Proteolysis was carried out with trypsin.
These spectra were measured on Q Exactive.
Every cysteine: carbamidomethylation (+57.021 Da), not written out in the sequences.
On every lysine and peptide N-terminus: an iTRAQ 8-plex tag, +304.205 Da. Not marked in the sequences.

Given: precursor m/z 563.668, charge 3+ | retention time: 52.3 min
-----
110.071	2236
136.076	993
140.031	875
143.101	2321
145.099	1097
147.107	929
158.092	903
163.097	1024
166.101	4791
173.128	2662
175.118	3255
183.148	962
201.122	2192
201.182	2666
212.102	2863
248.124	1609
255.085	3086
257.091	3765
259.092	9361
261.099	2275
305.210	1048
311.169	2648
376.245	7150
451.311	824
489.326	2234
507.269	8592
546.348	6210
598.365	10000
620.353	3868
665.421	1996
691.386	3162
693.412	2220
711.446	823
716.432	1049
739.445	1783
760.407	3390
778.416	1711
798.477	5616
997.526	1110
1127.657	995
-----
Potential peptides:
#1 SDLASISLPNVIR	99%
PTMs: only the fixed ones
Elemental formula: C67[13C]7H129N20[15N]O23
Intensity explained: 39%
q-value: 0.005
Protein: Signal transducer and activator of transcription (A0A1B1CUQ7)
Protein positions: 636-648
Species: Ctenopharyngodon idella
Precursor neutral mass: 1687.982 Da
Stretches of unproven order: S1-D2, P9-I12
Annotation: y1-NH3 (158.092); y1 (175.118); tag ion (305.210); int(PNV) (311.169); b2 (507.269); y5 (598.365); b3 (620.353); b4 (691.386); y6 (711.446); b5-H2O (760.407); b5 (778.416); y7 (798.477)